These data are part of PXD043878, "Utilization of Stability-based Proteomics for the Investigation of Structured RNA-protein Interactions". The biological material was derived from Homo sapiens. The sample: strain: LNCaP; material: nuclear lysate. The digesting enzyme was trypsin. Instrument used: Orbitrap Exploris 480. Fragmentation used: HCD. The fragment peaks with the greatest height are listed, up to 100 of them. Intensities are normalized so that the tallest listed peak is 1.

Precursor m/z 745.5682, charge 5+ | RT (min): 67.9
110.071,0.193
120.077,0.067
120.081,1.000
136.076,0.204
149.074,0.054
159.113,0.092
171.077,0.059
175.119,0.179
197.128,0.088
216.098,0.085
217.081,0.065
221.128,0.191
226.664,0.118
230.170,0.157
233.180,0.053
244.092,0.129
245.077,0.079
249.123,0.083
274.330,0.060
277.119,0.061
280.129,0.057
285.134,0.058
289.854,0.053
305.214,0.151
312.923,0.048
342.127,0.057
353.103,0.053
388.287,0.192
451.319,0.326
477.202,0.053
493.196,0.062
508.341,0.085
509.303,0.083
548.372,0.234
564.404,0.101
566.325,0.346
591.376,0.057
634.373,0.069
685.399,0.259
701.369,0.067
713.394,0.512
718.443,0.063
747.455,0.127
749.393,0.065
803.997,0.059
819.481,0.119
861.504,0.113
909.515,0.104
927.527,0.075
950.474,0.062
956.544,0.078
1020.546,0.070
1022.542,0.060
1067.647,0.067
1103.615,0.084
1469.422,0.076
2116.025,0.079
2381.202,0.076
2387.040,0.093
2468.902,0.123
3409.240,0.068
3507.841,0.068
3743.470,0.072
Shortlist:
1. [TMTpro]-GFGFITFEDEQSVDQAVNMHFHDIM[Oxidation]GK[TMTpro] (strong)
Mods: a TMTpro tag on the N-terminus, oxidation on M25 and a TMTpro tag on K27 | Precursor mass error: +1.4 ppm | Share of listed intensity explained: 45% | Bond coverage: 7 of 26 | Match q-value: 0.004 | Protein's organism: Homo sapiens
Fragment matches: 451.319 = y1 | 508.341 = y2 | 1020.546 = y6 | 509.303 = b2 | 566.325 = b3 | 713.394 = b4 | 927.527 = b6 | 591.376 = y3-CH4SO | 956.544 = y6-CH4SO | 1103.615 = y7-CH4SO | 909.515 = b6-H2O | 685.399 = a4 | 493.196 = TFED internal | 110.071 = imm(H) | 120.081 = imm(F) | 305.214 = tag ion